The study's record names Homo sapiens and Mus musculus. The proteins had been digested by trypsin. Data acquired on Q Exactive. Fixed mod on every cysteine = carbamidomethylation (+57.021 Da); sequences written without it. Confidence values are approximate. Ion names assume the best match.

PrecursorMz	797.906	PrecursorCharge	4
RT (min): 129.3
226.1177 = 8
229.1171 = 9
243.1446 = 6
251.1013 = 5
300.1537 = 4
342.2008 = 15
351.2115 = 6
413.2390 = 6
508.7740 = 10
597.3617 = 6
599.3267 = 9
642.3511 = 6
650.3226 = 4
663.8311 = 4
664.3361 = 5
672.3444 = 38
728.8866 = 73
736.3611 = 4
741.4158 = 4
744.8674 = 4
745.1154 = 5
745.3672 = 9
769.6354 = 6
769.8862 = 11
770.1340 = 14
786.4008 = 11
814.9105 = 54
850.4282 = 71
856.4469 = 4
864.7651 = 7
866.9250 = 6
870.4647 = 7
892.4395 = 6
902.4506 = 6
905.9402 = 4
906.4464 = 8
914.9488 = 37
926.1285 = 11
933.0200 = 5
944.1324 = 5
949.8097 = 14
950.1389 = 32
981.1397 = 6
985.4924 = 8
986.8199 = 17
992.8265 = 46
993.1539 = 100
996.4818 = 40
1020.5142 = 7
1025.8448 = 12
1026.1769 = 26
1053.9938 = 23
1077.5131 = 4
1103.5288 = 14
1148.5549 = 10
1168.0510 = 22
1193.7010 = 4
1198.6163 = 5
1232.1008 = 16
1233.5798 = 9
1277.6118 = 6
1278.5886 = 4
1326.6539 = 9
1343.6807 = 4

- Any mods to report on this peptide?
  No, nothing to report.

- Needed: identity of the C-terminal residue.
  Arginine (R)

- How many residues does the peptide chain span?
  Residue count: 27.

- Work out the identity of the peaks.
  351.2115: y(5)++
508.7740: y(7)++ +WE
1343.6807: y(10) +PTE
672.3444: y(10)++
728.8866: y(11)++ +I
786.4008: y(12)++ +D
814.9105: y(13)++ +G
850.4282: y(14)++ +A
914.9488: y(15)++ +E
996.4818: y(16)++ +Y
1053.9938: y(17)++ +D
1103.5288: y(18)++ +V
1168.0510: y(19)++ +E
1232.1008: y(20)++ +K
902.4506: y(22)+++ +NK
926.1285: y(23)+++ +A
949.8097: y(24)+++ +A
992.8265: y(25)+++ +E
744.8674: y(25)++++
1025.8448: y(26)+++ +V
769.6354: y(26)++++
342.2008: b(3) +IVE
413.2390: b(4) +A
599.3267: b(11)++
866.9250: b(16)++
1326.6539: y(10)-NH3
663.8311: y(10)-NH3++
905.9402: y(15)-H2O++
906.4464: y(15)-NH3++
229.1171: internal-VE
243.1446: internal-NK
300.1537: internal-VEA
664.3361: y(10)-NH3++ isotope
745.1154: y(25)++++ isotope
745.3672: y(25)++++ 2nd isotope
769.8862: y(26)++++ isotope
770.1340: y(26)++++ 2nd isotope
950.1389: y(24)+++ isotope
993.1539: y(25)+++ isotope
1026.1769: y(26)+++ isotope

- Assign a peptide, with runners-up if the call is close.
  IVEAANKKEVDYEAGDIPTEWEAWIRR, almost certain, 99%